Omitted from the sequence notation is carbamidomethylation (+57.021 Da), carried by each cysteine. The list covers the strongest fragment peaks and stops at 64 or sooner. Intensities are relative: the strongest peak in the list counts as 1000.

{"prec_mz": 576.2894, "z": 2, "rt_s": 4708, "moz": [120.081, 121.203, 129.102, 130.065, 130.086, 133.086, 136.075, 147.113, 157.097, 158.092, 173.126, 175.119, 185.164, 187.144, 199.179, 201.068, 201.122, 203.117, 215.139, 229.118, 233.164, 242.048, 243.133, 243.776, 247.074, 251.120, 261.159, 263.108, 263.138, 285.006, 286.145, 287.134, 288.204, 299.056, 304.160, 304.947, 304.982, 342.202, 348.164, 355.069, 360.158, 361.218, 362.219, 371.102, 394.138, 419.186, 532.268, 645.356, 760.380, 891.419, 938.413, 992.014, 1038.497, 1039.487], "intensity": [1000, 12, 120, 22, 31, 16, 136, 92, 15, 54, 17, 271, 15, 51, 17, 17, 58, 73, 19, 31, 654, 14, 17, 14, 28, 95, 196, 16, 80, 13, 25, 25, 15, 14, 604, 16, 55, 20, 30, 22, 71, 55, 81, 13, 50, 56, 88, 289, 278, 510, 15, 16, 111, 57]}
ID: LFMDLLDER
Confidence: 99%
Could also be: n/a
Mods: none
Theoretical neutral mass: 1150.5692 Da
Error: -4.3 ppm
Intensity explained: 76%
Cleavages seen: 8 of 8
Observed mass: 1150.564 Da
Peptide ends: one end was not made by the enzyme
Assigned peaks: 175.119 y1; 304.160 y2; 419.186 y3; 532.268 y4; 645.356 y5; 760.380 y6; 891.419 y7; 1038.497 y8; 261.159 b2; 158.092 y1-NH3; 287.134 y2-NH3; 233.164 a2; 201.122 internal DL-CO; 229.118 internal DL; 247.074 internal MD; 342.202 internal DLL; 360.158 internal MDL; 120.081 imm. F

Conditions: Taxon: Mus musculus. Conditions of this sample: material: male germ cells; fraction: fraction 2. Protein cleavage by trypsin. How were the spectra acquired? On Q Exactive HF, using HCD.